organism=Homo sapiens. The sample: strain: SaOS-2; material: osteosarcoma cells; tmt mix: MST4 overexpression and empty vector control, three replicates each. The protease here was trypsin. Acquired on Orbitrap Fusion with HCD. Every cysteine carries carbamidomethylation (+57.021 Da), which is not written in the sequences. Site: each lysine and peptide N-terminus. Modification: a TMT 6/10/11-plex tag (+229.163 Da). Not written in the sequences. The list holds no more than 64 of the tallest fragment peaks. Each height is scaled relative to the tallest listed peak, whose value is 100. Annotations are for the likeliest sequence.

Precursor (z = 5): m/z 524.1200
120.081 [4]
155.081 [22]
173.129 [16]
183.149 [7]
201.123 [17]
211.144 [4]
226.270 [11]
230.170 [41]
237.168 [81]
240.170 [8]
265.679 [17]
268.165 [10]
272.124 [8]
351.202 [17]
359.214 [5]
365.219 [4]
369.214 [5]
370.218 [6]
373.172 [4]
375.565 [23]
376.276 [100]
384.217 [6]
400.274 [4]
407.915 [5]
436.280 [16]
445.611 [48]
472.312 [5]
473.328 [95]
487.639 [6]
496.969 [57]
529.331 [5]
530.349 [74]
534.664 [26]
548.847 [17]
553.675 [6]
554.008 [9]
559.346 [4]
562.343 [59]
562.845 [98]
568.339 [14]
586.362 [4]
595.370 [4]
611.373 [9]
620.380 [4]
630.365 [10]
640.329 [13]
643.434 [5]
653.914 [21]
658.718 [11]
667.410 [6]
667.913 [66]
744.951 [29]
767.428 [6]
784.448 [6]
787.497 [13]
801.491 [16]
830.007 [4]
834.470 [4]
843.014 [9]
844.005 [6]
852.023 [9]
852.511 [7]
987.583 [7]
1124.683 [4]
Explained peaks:
* 376.276 = y1
* 562.845 = b6²⁺
* 473.328 = y2
* 237.168 = y2²⁺
* 530.349 = y3
* 667.913 = b8²⁺
* 496.969 = b10³⁺
* 445.611 = b8³⁺
* 230.170 = whole tag
* 744.951 = b10²⁺
* 534.664 = b11³⁺
* 375.565 = b6³⁺
* 155.081 = int. PG
* 201.123 = int. TV
* 265.679 = y3²⁺
* 173.129 = int. TV-CO
* 801.491 = b11²⁺
* 658.718 = b15³⁺
* 630.365 = b4
* 268.165 = int. LPG
* 611.373 = b7²⁺
* 852.023 = b12²⁺
* 843.014 = b12-H2O²⁺
* 272.124 = int. VGD
* 183.149 = int. PL-CO
* 987.583 = b15²⁺
* 767.428 = b5
* 384.217 = b5²⁺
* 643.434 = y4
* 359.214 = b1
* 407.915 = b7³⁺
* 369.214 = int. PGIT
* 211.144 = int. PL
* 373.172 = int. TVGD
* 365.219 = int. PLPG
* 1124.683 = b6
* 620.380 = b14³⁺
Plausible peptides:
* EIGTHKPLPGITVGDIGPK: 0.99
Modifications: only the fixed ones; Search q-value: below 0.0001; Neutral mass: 2615.564 Da